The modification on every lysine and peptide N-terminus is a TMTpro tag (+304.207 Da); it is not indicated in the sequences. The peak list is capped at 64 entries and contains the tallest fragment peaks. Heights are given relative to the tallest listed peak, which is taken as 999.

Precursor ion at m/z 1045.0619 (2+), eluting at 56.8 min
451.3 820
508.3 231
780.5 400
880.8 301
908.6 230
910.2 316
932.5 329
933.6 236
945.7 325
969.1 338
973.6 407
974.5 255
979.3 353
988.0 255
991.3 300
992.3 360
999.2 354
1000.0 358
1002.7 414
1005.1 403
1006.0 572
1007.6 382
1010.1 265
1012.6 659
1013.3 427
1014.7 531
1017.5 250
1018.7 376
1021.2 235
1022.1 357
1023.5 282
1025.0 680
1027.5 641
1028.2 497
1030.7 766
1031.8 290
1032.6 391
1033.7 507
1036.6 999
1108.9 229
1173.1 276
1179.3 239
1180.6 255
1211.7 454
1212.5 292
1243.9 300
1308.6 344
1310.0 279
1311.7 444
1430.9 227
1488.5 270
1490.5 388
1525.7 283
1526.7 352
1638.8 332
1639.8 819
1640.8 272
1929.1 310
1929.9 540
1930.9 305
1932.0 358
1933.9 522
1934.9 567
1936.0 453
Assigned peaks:
451.3,y1+
1308.6,y8+
1211.7,b8+
1525.7,b10+
1638.8,b11+
973.6,y5-H2O+
974.5,y5-H2O+ isotope
1212.5,b8+ isotope
Top candidate: EMSETSELWQIK
Match probability: 90%
Modified residues: only the fixed ones
Molecular formula: C80[13C]14H151N17[15N]4O29S
Theoretical neutral mass: 2088.1058 Da
Explained intensity: 13%
Bonds covered: 4 of 11
From protein: Anaphase-promoting complex subunit 1 (ANAPC1, Q9H1A4)
Residues: 1804-1815
Measured neutral mass: 2088.109 Da
Order not fixed by the main ion series: E1-E4, T5-L8, W9-Q10

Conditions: Organism of origin: Homo sapiens. The sample: strain: HEK293T; material: cultured cells; extract: AHA-labelled newly synthesized proteins, streptavidin enrichment. Enzyme: trypsin. Data were collected with CID fragmentation on Orbitrap Fusion Lumos. Fragment masses are of low resolution, good to about 0.5 m/z.